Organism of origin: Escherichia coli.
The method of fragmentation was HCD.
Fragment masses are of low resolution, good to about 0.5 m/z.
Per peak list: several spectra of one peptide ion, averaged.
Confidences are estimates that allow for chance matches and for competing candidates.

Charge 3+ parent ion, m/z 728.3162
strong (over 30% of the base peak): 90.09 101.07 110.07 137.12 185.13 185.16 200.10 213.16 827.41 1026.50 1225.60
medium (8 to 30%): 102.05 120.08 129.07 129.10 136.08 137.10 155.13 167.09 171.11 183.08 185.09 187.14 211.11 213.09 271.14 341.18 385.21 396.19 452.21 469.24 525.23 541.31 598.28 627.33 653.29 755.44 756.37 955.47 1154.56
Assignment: M[+15.9949]ISGQEQPDSGTITLGETVK + 2 × a potassium ion in place of a proton (+37.956 Da) (site open)
Estimated probability: 60%
Peak labels: 185.16 y1, 120.08 a1, 385.21 y3, 167.09 y1-H2O